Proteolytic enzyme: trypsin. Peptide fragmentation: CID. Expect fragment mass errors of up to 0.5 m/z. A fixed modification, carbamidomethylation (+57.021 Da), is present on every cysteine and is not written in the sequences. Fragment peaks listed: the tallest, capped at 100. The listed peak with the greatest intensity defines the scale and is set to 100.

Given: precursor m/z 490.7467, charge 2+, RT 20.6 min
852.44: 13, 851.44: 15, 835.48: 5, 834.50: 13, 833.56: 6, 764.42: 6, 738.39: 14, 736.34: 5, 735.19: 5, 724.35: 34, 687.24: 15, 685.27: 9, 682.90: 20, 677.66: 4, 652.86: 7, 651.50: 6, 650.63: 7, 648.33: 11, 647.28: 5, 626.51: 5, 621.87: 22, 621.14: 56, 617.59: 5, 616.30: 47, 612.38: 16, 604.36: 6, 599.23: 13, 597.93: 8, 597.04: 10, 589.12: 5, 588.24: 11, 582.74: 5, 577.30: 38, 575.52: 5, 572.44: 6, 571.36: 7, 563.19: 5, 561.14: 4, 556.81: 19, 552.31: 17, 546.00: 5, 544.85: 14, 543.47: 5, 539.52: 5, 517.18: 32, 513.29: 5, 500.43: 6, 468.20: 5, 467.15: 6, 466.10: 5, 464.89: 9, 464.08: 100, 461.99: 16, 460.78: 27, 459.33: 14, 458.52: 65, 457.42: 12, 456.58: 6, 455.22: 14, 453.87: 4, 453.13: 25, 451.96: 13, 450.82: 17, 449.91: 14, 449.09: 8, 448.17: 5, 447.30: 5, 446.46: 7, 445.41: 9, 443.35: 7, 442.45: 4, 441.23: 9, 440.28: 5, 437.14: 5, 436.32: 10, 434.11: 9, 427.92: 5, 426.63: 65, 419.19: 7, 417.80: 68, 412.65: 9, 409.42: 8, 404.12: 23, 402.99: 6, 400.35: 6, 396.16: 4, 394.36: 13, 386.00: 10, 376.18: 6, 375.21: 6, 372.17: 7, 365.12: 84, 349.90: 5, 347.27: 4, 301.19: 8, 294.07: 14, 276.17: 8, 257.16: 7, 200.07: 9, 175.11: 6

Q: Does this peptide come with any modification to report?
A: Yes (oxidation on M4 and oxidation on M8).

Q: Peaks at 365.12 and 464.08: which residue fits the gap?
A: The observed gap, 98.96, agrees with the residue mass of valine (V), 99.07.

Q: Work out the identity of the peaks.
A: 294.07: y2; 365.12: y3; 464.08: y4; 577.30: y5; 724.35: y6; 426.63: y7++; 257.16: b3; 404.12: b4; 517.18: b5; 616.30: b6; 687.24: b7; 599.23: b6-NH3; 588.24: a6; 464.89: y4 iso1

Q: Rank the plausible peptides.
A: GAQM[+15.9949]IVAM[+15.9949]K
Est. probability: 99%
Not ruled out: none

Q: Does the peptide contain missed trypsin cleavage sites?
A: None were missed.

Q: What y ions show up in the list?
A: y2, y3, y4, y5, y6 and y7.